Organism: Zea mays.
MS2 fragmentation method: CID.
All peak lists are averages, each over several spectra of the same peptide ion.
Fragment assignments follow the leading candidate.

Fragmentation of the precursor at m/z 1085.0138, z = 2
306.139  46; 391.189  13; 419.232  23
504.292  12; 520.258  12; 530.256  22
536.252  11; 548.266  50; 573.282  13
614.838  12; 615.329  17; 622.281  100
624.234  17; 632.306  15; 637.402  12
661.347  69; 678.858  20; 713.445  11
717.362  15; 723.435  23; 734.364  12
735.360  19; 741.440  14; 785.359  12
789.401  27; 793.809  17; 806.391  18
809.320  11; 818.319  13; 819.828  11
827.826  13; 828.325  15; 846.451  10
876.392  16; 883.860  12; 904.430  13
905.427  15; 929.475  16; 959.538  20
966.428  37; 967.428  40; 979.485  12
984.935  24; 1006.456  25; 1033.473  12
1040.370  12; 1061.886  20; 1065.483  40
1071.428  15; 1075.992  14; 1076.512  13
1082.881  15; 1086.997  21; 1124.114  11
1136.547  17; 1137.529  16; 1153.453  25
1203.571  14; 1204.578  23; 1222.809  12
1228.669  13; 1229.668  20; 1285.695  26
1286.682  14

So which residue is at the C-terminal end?
Lysine, K.

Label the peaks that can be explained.
y5+: 622.281
y6+: 735.360
y7+: 806.391
y8+: 966.428
y9+: 1065.483
y10+: 1136.547
b3+: 306.139
b4+: 419.232
b5+: 548.266
b6+: 661.347
b7+: 789.401
b8+: 904.430
b9+: 1033.473
b11+: 1203.571
y6-H2O+: 717.362
b5-H2O+: 530.256
parent-H2O++: 1075.992
y8+ isotope: 967.428
parent-H2O++ isotope: 1076.512

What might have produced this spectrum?
SAFLELQDEAVC(cam)ALSC(cam)LDK, probability 99%

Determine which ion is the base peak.
That peak, m/z 622.281, is y5+: the last 5 residues (SCLDK), charge 1+.

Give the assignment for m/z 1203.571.
The peak at m/z 1203.571 is the ion b11+, which here means the first 11 residues (SAFLELQDEAV), charge 1+.